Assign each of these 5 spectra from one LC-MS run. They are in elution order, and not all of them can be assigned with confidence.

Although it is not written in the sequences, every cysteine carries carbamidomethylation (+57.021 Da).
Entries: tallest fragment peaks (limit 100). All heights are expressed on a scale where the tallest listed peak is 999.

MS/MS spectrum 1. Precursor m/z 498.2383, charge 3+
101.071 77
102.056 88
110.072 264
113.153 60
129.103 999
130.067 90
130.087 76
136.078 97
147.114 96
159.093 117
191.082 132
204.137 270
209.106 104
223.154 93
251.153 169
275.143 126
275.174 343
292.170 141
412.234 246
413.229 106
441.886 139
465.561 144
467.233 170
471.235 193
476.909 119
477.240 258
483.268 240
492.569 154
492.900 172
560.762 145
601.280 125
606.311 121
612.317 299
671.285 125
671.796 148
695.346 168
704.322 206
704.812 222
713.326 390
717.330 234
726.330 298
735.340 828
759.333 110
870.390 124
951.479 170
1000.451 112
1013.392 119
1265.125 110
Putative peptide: KYWQQM[+15.9949]EAHAGK
Certainty: very high, 99%
Matched peaks:
129.103	y1-H2O
275.174	y3
612.317	y6
204.137	y2
110.072	Imm-H
412.234	y4
483.268	y5
492.900	precursor-NH3 3+ iso1
951.479	y9-CH4SO
492.569	precursor-NH3 3+
292.170	b2
275.143	b2-NH3
601.280	y10 2+
870.390	y8-NH3
606.311	b4
476.909	precursor-CH4SO 3+
159.093	Imm-W
136.078	Imm-Y
147.114	y1
102.056	Imm-E
101.071	Imm-Q
130.087	y1-NH3

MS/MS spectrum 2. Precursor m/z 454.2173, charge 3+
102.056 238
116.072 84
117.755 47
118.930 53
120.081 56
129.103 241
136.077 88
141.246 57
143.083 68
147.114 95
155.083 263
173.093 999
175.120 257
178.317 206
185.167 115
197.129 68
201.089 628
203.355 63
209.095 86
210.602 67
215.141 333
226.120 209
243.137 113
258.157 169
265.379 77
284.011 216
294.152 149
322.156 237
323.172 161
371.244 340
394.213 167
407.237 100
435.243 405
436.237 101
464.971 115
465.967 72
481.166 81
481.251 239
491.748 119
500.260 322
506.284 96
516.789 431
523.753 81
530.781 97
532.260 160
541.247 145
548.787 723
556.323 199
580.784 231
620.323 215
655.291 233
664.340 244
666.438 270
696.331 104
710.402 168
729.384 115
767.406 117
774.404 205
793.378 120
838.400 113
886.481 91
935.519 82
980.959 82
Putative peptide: AEPPQAM[+15.9949]NALM[+15.9949]R
Certainty: very high, 99%
Matched peaks:
173.093	a2
548.787	y10-CH4SO 2+
201.089	b2
435.243	y3
371.244	y3-CH4SO
500.260	y9-CH4SO 2+
175.120	y1
102.056	Imm-E
322.156	y2
655.291	int(PPQAM[+15.9949]N)
580.784	y10 2+
620.323	y5
774.404	y7-CH4SO
556.323	y5-CH4SO
258.157	y2-CH4SO
394.213	int(PPQA)
323.172	int(PPQ)
532.260	y9 2+
541.247	int(PPQAM[+15.9949])
838.400	y7
506.284	y4
523.753	y9-NH3 2+

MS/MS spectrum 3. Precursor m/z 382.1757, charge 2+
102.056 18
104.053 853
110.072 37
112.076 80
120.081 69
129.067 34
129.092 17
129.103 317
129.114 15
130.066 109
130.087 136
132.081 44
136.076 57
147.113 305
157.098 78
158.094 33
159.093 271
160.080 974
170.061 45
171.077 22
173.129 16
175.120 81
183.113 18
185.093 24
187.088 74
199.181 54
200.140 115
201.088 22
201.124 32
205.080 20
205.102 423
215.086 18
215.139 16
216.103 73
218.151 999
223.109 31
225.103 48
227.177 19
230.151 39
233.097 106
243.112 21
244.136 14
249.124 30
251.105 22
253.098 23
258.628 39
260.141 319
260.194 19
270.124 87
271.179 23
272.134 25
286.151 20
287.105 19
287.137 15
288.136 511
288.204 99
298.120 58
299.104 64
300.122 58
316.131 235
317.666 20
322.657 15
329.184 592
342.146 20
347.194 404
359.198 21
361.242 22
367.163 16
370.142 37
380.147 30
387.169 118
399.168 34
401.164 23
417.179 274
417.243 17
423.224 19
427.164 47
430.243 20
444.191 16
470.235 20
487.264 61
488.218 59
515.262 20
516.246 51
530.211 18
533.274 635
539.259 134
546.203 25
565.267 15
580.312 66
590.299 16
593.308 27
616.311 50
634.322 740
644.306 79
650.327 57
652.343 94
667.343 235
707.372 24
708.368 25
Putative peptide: unassigned

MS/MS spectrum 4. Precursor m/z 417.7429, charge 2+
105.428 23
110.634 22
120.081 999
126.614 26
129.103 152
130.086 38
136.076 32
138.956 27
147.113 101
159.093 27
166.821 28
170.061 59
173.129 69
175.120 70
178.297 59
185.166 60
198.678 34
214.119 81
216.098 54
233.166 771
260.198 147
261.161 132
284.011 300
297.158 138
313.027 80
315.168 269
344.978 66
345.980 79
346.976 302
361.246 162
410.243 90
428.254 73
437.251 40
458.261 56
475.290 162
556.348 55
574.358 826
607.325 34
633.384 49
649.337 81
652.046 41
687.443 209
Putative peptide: no peptide assigned

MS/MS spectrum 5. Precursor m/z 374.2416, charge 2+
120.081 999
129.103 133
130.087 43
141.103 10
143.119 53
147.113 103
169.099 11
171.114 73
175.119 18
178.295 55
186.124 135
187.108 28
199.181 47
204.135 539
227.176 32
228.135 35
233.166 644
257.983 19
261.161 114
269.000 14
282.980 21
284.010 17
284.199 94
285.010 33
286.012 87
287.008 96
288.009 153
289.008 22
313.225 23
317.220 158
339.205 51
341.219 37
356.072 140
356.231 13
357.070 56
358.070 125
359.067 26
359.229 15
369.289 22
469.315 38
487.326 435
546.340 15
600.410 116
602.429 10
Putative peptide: FLIGLGK
Certainty: moderate, 80%
Matched peaks:
120.081	Imm-F
233.166	a2
204.135	y2
487.326	y5
317.220	y3
186.124	y2-H2O
129.103	y1-H2O
600.410	y6
261.161	b2
147.113	y1
284.199	int(LIG)
171.114	int(IG)
143.119	int(IG-CO)
199.181	int(LI-CO)
130.087	y1-NH3
341.219	int(IGLG)
228.135	int(GLG)
227.176	int(LI)
187.108	y2-NH3
356.231	b3-H2O

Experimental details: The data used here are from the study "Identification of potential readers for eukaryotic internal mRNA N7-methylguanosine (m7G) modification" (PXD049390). The sample was taken from Homo sapiens. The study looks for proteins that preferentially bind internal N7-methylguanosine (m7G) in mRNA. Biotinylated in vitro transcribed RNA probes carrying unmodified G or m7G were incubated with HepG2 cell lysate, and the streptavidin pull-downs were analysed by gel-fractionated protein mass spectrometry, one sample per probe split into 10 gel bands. Enzymatic digestion was performed using trypsin. The spectra were recorded on Orbitrap Fusion Lumos.